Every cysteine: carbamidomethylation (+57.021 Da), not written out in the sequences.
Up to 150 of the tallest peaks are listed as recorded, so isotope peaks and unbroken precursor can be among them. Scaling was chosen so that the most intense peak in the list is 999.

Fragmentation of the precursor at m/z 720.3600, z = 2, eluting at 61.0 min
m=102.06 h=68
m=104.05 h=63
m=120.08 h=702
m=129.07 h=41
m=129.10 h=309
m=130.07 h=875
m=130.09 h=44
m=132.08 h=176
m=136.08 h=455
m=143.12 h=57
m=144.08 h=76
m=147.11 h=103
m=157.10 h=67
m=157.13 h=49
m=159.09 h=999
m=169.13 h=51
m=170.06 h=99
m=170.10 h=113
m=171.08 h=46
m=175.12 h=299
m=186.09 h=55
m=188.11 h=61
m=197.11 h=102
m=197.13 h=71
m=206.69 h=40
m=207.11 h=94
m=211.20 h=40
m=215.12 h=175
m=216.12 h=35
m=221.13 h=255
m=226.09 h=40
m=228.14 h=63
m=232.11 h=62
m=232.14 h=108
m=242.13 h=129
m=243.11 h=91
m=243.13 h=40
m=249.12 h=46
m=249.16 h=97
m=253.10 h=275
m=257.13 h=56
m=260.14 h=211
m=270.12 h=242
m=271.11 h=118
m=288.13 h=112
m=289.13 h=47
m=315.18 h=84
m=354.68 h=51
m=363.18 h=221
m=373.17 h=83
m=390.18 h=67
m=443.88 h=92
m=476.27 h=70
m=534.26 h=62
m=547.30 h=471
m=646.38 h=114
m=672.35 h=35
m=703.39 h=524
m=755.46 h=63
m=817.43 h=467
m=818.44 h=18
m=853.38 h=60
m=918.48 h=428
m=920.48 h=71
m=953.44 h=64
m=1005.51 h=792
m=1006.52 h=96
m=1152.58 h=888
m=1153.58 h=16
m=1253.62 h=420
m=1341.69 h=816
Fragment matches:
imm. M 104.05
imm. F 120.08
internal-GV-CO 129.10
internal-GV 157.10
imm. W 159.09
y1 175.12
y2-NH3 215.12
internal-TF-CO 221.13
internal-GVA 228.14
y2 232.14
internal-TF 249.12
a2 260.14
b2-H2O 270.12
b2 288.13
b2 iso1 289.13
y6-NH3++ 315.18
y3 363.18
y4 476.27
y5 547.30
y6 646.38
y7 703.39
y8 817.43
y8 iso1 818.44
y9 918.48
y10 1005.51
y10 iso1 1006.52
y11 1152.58
y11 iso1 1153.58
Candidate peptides:
1. WTFSTNGVAIMGR (confident)
Mods: none
Elemental formula: C64H98N18O18S
Calculated mass: 1438.7027 Da
Mass error: +1.9 ppm
Share of listed intensity explained: 59%
Precursor neutral mass: 1438.705 Da

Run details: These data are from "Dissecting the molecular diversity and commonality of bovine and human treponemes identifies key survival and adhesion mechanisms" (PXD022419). Sample conditions: material: cell pellet. Cleavage enzyme: trypsin. Source instrument: Q Exactive.